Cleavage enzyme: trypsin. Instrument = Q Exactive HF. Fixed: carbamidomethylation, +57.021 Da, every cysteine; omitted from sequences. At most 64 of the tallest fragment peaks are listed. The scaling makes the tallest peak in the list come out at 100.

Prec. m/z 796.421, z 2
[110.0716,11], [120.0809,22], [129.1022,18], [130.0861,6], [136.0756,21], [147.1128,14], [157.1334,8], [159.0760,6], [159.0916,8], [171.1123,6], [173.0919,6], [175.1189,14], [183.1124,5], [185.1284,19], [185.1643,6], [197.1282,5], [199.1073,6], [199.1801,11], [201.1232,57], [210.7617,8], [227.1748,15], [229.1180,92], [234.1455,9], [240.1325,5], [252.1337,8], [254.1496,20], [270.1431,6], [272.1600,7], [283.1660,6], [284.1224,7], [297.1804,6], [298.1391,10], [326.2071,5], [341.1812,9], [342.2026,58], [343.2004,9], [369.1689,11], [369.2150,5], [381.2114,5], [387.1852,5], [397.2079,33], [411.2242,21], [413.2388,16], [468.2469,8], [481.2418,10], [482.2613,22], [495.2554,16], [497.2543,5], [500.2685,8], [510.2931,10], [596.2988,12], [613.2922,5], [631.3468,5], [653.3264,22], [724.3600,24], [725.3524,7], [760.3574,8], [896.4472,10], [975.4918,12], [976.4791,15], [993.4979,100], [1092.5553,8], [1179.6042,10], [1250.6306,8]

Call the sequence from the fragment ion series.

For the precursor at m/z 796.421 in charge state 2+, the neutral mass is 1590.827 Da.

For the y series, read from the C-terminus and start from water plus a proton (19.018):
y1 147.1128: +128.0950 = K
y2 234.1455: +87.0327 = S
y3 381.2114: +147.0659 = F
y4 495.2554: +114.0440 = N
y5 596.2988: +101.0434 = T
y6 653.3264: +57.0276 = G
y7 724.3600: +71.0336 = A
y9 896.4472: +172.0872 = perhaps A + T (order unknown)
y10 993.4979: +97.0507 = P
y11 1092.5553: +99.0574 = V
y12 1179.6042: +87.0489 = S
y13 1250.6306: +71.0264 = A
From the end of the y ladder to the whole peptide (MH+): 341.20 = a stretch that the mass alone does not identify

b series read N-terminus first; origin at a proton (1.007):
b2 229.1180: +228.1107 = perhaps D + L/I, or E + V, or M + P (order unknown)
b3 342.2026: +113.0846 = L/I
b4 413.2388: +71.0362 = A
b5 500.2685: +87.0297 = S

What the steps support is <gap 228.1107>LASVP<gap 172.0872>AGTNFSK; they leave the rest open. Any L could be I.

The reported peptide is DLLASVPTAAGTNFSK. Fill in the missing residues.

DL accounts for the 228.1107 gap (calc. 228.111).
TA accounts for the 172.0872 gap (calc. 172.085).
Whole peptide: calculated 1590.825 Da, measured 1590.827.

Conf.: secure
Ions assigned:
- 120.0809: Imm-F
- 129.1022: y1-H2O
- 130.0861: y1-NH3
- 147.1128: y1
- 157.1334: int LA-CO
- 159.0760: int AS
- 171.1123: int PT-CO
- 173.0919: int TA
- 185.1284: int LA
- 197.1282: int VP
- 199.1073: int PT
- 199.1801: int LL-CO
- 201.1232: a2
- 227.1748: int LL
- 229.1180: b2
- 234.1455: y2
- 252.1337: int PTA-H2O
- 254.1496: int LAS-H2O
- 270.1431: int PTA
- 272.1600: int LAS
- 341.1812: int PTAA
- 342.2026: b3
- 369.2150: int VPTA
- 381.2114: y3
- 413.2388: b4
- 482.2613: b5-H2O
- 495.2554: y4
- 497.2543: y10²⁺
- 500.2685: b5
- 596.2988: y5
- 653.3264: y6
- 724.3600: y7
- 896.4472: y9
- 975.4918: y10-H2O
- 976.4791: y10-NH3
- 993.4979: y10
- 1092.5553: y11
- 1179.6042: y12
- 1250.6306: y13